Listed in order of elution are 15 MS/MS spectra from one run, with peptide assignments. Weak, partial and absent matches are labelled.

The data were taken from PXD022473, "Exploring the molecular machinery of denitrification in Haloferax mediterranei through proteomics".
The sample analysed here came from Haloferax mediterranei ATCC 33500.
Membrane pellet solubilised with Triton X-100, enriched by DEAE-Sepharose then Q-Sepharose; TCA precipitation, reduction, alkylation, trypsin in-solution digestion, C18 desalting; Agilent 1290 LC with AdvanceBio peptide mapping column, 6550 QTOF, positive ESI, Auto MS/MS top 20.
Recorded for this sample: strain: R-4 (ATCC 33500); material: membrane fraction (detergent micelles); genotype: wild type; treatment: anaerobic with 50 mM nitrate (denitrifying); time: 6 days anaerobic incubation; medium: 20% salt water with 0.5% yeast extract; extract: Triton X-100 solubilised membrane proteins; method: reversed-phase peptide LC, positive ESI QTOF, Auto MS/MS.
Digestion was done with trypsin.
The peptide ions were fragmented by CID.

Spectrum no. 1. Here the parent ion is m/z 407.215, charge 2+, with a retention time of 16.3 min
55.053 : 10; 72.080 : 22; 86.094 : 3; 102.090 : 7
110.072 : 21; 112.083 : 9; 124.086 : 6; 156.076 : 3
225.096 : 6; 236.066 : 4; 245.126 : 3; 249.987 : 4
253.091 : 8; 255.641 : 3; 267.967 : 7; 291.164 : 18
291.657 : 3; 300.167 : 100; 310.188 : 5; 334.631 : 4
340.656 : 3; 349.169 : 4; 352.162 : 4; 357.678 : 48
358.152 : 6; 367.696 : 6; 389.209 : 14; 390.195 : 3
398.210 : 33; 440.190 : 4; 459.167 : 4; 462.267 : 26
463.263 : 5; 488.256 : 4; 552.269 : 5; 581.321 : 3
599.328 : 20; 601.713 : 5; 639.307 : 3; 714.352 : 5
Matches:
#1 VDHSLSR 0.98
Theoretical neutral mass: 812.4141 Da
Intensity explained: 74%
Bond coverage: 5 of 6
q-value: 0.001
Assigned peaks:
ion	m/z
y4	462.267
y5	599.328
y5^2	300.167
y6	714.352
y6^2	357.678
b3	352.162
b5	552.269
b6	639.307
y2-17	245.126
y5-18	581.321
y5-18^2	291.164
y5-17^2	291.657
y6-17^2	349.169
parent-18^2	398.210
internal-HS	225.096
internal-DH	253.091
Imm-V	72.080
Imm-L/I	86.094
Imm-H	110.072

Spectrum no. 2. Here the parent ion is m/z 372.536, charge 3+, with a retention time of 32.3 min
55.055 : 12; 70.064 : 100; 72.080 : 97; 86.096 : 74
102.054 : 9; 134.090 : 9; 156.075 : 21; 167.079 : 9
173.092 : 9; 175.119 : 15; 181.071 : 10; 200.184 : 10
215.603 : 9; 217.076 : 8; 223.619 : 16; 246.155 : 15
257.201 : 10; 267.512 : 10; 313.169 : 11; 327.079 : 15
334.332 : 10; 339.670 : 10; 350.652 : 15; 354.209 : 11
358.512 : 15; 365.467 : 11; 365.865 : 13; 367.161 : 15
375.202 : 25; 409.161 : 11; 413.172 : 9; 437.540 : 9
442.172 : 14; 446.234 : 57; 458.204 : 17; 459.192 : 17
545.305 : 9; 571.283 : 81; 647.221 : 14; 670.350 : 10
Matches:
#1 (+43.01)-REELVAEAR 0.65
#2 anything else 0.35
Assigned peaks:
ion	m/z
y1	175.119
y2	246.155
y3	375.202
y4	446.234
y4^2	223.619
y5	545.305
b3	458.204
b4	571.283
b5	670.350
b2-18^2	156.075
Imm-V	72.080
Imm-L/I	86.096
Imm-E	102.054

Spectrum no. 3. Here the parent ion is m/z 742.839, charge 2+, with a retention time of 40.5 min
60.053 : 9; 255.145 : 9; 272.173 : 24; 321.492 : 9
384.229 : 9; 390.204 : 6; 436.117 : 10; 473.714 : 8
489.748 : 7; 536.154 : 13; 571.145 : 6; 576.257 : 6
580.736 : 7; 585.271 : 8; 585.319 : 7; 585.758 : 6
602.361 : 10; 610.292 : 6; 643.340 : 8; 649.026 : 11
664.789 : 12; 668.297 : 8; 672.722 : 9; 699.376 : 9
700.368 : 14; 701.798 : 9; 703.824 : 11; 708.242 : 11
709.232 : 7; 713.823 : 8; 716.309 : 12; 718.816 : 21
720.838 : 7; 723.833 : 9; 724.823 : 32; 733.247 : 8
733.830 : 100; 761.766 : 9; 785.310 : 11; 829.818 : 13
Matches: none found

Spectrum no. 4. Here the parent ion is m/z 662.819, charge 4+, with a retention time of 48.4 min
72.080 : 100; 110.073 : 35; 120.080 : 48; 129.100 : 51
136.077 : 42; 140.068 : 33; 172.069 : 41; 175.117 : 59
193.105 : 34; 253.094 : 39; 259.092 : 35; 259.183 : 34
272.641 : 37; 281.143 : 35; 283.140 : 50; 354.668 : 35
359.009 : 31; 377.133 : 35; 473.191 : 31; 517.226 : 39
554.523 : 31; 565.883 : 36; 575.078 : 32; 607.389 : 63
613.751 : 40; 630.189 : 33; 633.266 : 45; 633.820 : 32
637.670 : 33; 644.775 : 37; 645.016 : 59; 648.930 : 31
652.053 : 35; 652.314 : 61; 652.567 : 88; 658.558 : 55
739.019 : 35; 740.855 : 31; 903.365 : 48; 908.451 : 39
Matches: none found

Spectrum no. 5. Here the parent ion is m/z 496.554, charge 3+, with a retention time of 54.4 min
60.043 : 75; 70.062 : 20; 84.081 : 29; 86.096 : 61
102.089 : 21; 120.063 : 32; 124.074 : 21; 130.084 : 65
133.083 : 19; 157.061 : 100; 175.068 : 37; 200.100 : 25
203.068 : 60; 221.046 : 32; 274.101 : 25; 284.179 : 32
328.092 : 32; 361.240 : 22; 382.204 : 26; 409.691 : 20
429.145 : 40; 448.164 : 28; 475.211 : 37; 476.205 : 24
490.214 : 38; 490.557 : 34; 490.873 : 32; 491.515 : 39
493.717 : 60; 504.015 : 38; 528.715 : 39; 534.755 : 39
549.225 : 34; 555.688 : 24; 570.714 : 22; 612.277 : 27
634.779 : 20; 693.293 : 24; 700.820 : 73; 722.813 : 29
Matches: unknown

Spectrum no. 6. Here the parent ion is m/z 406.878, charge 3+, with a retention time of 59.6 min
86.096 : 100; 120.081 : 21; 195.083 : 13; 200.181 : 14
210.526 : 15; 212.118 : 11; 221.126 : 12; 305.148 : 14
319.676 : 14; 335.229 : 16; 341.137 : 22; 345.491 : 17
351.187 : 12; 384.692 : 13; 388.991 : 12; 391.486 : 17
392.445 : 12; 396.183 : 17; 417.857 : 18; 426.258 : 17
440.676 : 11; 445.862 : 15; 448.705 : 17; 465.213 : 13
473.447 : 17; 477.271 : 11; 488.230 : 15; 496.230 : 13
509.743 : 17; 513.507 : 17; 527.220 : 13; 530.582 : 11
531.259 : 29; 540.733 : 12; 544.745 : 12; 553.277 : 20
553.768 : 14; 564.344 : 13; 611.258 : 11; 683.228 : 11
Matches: unknown

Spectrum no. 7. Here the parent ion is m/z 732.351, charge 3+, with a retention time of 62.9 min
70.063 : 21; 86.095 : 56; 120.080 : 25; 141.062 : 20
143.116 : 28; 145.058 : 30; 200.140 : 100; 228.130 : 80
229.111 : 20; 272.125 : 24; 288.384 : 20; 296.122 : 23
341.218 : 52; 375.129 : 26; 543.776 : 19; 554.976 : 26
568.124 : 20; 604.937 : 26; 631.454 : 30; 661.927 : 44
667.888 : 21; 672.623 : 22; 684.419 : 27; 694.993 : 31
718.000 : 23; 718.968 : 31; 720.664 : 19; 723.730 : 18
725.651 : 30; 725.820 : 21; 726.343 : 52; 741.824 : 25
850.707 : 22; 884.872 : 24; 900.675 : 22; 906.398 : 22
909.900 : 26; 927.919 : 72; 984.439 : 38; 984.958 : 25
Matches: none found

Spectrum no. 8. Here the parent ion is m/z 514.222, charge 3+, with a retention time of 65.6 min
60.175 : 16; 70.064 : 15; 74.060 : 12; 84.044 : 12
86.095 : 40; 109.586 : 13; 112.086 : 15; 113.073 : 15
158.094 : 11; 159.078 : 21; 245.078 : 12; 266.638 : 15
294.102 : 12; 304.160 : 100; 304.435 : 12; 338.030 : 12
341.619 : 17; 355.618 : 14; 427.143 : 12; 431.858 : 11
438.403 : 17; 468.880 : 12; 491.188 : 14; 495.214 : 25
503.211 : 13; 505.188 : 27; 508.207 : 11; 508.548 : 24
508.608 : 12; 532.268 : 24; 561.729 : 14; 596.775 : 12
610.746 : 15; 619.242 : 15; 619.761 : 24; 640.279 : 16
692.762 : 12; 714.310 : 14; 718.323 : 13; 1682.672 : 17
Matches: no confident match

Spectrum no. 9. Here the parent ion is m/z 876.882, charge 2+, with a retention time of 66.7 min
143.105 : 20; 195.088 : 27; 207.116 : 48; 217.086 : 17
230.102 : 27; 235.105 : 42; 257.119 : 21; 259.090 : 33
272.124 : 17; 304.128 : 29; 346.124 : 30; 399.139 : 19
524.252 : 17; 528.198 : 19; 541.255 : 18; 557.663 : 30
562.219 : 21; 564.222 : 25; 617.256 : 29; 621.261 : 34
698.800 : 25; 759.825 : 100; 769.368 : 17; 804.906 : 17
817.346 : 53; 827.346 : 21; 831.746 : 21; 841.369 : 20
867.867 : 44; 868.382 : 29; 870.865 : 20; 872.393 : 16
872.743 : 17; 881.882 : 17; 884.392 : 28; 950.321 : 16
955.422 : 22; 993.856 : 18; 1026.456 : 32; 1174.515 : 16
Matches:
#1 AYSEEFAADVEHFHT 0.99
Theoretical neutral mass: 1751.7427 Da
Intensity explained: 53%
Bond coverage: 8 of 14
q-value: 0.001
Assigned peaks:
ion	m/z
y4	541.255
y6	769.368
y7	884.392
y8	955.422
y9	1026.456
y13^2	759.825
y14^2	841.369
b2	235.105
b14^2	817.346
b3-18	304.128
b5-18	562.219
a2	207.116
parent-18^2	867.867
parent-17^2	868.382
internal-EE	259.090
internal-SEE	346.124

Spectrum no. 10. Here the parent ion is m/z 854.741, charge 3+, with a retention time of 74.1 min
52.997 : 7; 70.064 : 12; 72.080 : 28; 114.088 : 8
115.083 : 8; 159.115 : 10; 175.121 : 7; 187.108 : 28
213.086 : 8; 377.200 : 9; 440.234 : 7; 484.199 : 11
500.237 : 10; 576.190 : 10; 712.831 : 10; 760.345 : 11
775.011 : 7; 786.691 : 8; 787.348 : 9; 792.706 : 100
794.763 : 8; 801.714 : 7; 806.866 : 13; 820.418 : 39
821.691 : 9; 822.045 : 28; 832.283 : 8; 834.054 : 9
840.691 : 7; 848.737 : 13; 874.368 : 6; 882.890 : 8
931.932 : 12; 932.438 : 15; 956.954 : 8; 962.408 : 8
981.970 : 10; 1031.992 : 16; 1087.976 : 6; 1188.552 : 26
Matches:
#1 VSPDTTVVWEWTGNGGTHNVVER and a sodium ion in place of a proton (+21.982 Da), position not fixed by the fragments 0.40
#2 anything else 0.60
Assigned peaks:
ion	m/z
y1	175.121
y6^2	377.200
y16^2	931.932
y18^2	1031.992
y21^2	1188.552
y21^3	792.706
b2	187.108
b5	500.237
a2	159.115
parent-18^3	848.737
Imm-P	70.064
Imm-V	72.080
y16^2 iso1	932.438

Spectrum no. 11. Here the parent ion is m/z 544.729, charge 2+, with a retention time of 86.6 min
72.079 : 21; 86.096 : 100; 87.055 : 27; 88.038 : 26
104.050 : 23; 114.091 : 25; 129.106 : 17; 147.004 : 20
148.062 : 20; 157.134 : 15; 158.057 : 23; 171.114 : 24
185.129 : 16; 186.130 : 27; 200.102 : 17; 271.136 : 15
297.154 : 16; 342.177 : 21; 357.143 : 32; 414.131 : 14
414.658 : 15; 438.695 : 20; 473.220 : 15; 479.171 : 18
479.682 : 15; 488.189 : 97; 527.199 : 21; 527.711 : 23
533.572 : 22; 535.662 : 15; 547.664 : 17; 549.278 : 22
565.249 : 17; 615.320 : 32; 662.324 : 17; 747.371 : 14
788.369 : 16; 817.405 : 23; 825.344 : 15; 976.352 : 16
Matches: no peptide assigned

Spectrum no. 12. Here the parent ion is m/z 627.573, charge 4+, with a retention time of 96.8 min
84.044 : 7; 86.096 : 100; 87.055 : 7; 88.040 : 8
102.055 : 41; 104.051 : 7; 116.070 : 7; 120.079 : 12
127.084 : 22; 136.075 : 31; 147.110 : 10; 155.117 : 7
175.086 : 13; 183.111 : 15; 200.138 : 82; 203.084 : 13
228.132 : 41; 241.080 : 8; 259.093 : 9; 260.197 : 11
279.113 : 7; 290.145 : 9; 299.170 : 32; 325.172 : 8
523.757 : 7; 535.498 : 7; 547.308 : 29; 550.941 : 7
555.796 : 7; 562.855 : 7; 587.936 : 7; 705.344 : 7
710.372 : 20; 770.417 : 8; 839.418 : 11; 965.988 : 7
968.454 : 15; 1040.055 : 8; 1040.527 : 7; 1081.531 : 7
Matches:
#1 NLAMFAAAVHSK(+43.01)AAIEEYGTELK 0.35
#2 anything else 0.65
Assigned peaks:
ion	m/z
y1	147.110
y2	260.197
y5	547.308
y6	710.372
y7	839.418
y8	968.454
y9	1081.531
y18^2	965.988
b2	228.132
b3	299.170
b15^2	770.417
b14-17^2	705.344
a1	87.055
a2	200.138
internal-AM	203.084
internal-EE-18	241.080
internal-EE	259.093
internal-MF	279.113
Imm-E-18	84.044
Imm-L/I	86.096
Imm-E	102.055
Imm-M	104.051
Imm-F	120.079
Imm-Y	136.075

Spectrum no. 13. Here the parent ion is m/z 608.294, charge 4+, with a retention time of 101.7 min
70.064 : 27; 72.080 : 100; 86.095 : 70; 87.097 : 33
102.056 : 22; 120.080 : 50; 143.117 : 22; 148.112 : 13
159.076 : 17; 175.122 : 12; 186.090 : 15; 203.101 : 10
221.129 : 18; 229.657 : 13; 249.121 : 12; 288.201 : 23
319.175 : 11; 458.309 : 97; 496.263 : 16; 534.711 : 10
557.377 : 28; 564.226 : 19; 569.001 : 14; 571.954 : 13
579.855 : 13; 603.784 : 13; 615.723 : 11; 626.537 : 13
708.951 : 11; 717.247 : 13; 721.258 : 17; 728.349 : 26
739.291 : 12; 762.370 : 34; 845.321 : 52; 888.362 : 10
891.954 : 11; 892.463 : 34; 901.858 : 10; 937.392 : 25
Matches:
#1 FTGFEHFIESEDPDLAVGLIR, carrying a potassium ion in place of a proton (+37.956 Da) at an undetermined site 0.40
#2 anything else 0.60
Assigned peaks:
ion	m/z
y1	175.122
y2	288.201
y4	458.309
y4^2	229.657
y5	557.377
b2	249.121
b12^2	739.291
b14^2	845.321
b15^2	901.858
b16^2	937.392
a2	221.129
parent-18^4	603.784
internal-TG	159.076
Imm-P	70.064
Imm-V	72.080
Imm-L/I	86.095
Imm-E	102.056
Imm-F	120.080

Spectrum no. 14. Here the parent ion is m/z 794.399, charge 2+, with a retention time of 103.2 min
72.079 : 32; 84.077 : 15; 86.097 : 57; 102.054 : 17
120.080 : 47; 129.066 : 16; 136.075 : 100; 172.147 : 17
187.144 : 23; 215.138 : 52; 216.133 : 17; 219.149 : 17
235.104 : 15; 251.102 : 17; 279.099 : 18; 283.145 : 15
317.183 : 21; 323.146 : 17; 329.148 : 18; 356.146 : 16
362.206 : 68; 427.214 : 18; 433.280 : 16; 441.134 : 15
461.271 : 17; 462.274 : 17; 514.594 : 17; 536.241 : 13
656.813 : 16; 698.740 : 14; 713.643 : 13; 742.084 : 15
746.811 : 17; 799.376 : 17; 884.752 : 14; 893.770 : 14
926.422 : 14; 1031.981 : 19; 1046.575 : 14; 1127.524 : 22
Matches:
#1 TLFVPETVGTVDYF 0.45
#2 anything else 0.55
Assigned peaks:
ion	m/z
y2	329.148
y10	1127.524
b2	215.138
b3	362.206
b4	461.271
a2	187.144
a4	433.280
internal-VPET	427.214
Imm-V	72.079
Imm-L/I	86.097
Imm-E	102.054
Imm-F	120.080
Imm-Y	136.075

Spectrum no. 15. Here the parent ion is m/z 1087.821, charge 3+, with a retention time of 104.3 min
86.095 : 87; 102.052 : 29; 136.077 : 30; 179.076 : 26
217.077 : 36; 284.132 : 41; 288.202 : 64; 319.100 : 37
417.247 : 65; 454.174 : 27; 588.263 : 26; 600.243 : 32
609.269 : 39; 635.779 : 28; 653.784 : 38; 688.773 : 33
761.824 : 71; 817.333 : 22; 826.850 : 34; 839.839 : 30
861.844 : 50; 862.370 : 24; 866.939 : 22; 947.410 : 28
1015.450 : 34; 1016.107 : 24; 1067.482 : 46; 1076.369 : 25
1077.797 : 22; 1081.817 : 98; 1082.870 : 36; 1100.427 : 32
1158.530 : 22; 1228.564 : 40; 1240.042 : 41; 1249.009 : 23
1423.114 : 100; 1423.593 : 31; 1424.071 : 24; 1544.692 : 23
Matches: unidentified